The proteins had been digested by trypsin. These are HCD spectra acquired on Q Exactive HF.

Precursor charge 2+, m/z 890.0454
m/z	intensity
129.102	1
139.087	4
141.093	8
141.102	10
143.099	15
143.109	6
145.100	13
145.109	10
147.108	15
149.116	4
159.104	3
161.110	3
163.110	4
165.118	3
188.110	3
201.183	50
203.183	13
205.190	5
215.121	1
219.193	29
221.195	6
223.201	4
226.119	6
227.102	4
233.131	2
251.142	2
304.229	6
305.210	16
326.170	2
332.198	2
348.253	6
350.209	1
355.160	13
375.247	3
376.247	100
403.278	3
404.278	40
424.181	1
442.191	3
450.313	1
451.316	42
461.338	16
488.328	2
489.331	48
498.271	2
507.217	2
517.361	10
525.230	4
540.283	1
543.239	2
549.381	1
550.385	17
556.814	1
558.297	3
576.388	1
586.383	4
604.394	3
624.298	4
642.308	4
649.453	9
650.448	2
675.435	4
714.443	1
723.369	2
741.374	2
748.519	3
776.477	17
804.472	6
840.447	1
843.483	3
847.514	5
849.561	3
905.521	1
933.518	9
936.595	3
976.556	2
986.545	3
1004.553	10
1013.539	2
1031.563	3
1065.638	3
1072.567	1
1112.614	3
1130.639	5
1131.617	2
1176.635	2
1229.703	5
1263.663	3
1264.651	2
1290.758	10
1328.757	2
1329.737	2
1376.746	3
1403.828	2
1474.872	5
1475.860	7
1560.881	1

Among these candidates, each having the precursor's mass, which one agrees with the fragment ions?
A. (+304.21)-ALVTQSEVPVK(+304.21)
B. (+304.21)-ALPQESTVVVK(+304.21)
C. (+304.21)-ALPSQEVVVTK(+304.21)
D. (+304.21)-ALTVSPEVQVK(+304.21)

It is B, (+304.21)-ALPQESTVVVK(+304.21). Matched b and y fragment ions: 8 for A, 18 for B, 8 for C and 9 for D.

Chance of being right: 99%
Fragment assignments:
305.210	tag ion
348.253	a1
355.160	int(PQE)
376.247	b1
442.191	int(PQES)
451.316	y1
461.338	a2
489.331	b2
543.239	int(PQEST)
550.385	y2
586.383	b3
642.308	int(PQESTV)
649.453	y3
714.443	b4
748.519	y4
843.483	b5
849.561	y5
936.595	y6
1013.539	b7-H2O
1031.563	b7
1065.638	y7
1112.614	b8-H2O
1130.639	b8
1229.703	b9
1290.758	y9
1328.757	b10
1403.828	y10